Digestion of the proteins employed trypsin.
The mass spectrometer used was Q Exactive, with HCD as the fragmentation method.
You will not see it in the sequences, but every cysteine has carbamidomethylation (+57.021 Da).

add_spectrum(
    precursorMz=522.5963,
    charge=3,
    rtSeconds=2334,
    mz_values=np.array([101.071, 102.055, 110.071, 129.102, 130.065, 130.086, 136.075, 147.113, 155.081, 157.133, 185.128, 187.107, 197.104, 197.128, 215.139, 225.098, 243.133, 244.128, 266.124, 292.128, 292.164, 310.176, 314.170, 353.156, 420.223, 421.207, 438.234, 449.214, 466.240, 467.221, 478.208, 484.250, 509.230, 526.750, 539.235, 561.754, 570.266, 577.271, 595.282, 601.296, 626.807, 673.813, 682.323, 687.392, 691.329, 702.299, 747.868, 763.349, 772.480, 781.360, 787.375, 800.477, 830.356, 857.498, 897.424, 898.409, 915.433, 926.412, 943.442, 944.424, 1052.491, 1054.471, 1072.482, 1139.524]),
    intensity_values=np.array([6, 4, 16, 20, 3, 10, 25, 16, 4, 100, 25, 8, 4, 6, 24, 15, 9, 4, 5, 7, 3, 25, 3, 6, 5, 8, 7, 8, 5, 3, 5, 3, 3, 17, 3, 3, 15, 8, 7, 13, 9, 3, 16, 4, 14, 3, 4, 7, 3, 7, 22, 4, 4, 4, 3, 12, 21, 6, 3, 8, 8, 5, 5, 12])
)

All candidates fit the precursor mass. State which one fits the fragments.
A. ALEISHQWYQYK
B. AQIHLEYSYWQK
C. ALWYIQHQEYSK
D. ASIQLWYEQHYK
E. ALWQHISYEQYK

A; ALEISHQWYQYK. Counting the matched b and y ions gives 15 for A, 2 for B, 4 for C, 3 for D and 6 for E.

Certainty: confident, 99%
Ions assigned: 147.11 [y_1] | 310.18 [y_2] | 438.23 [y_3] | 601.30 [y_4] | 787.38 [y_5] | 915.43 [y_6] | 1052.49 [y_7] | 526.75 [y_7++] | 1139.52 [y_8] | 570.27 [y_8++] | 626.81 [y_9++] | 691.33 [y_10++] | 747.87 [y_11++] | 185.13 [b_2] | 314.17 [b_3] | 129.10 [y_1-H2O] | 130.09 [y_1-NH3] | 292.16 [y_2-H2O] | 420.22 [y_3-H2O] | 421.21 [y_3-NH3] | 898.41 [y_6-NH3] | 561.75 [y_8-NH3++] | 682.32 [y_10-H2O++] | 157.13 [a_2] | 197.10 [int. SH-CO] | 215.14 [int. LE-CO] | 225.10 [int. SH] | 243.13 [int. LE] | 266.12 [int. HQ] | 292.13 [int. YQ] | 353.16 [int. SHQ] | 466.24 [int. ISHQ] | 467.22 [int. EISH] | 478.21 [int. QWY] | 539.24 [int. SHQW] | 101.07 [immonium Q] | 102.06 [immonium E] | 110.07 [immonium H] | 136.08 [immonium Y]